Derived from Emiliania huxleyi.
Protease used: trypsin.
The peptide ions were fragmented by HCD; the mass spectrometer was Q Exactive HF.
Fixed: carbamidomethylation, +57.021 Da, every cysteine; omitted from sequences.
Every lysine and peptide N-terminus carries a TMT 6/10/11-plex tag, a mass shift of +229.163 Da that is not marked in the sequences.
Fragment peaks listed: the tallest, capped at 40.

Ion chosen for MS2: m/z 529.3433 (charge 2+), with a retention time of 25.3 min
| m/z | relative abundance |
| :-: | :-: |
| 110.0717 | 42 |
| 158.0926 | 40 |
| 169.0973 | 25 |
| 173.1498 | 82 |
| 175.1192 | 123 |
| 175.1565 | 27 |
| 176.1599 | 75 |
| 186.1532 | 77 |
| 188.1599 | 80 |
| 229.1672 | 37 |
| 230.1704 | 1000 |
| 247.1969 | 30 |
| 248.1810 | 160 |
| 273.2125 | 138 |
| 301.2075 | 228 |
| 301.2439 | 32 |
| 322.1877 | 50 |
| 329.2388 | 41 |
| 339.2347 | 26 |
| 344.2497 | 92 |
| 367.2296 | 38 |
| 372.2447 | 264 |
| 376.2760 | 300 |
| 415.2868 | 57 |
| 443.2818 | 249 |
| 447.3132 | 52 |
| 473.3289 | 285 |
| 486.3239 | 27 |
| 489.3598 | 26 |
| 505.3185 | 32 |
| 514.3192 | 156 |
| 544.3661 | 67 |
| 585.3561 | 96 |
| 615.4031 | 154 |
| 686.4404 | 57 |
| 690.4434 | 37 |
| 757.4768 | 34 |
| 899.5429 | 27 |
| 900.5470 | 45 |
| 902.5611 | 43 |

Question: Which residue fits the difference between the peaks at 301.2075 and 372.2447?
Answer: The two peaks differ by 71.0372; this matches alanine (A), residue mass 71.0371.

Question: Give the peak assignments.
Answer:
ion	m/z
int. AP	169.0973
cleaved tag	230.1704
a1	273.2125
b1	301.2075
a2	344.2497
b2	372.2447
y1	376.2760
a3	415.2868
b3	443.2818
y2	473.3289
a4	486.3239
b4	514.3192
y3	544.3661
b5	585.3561
y4	615.4031
y5	686.4404
y6	757.4768

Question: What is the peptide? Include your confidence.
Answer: AAAAAPK
Confidence in the match: 99%

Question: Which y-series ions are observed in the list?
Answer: y1, y2, y3, y4, y5 and y6.

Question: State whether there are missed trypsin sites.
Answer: No missed sites.

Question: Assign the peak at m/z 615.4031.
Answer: m/z 615.4031, ion y4, the last 4 residues (AAPK), charge 1+.

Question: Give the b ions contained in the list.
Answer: b1, b2, b3, b4 and b5.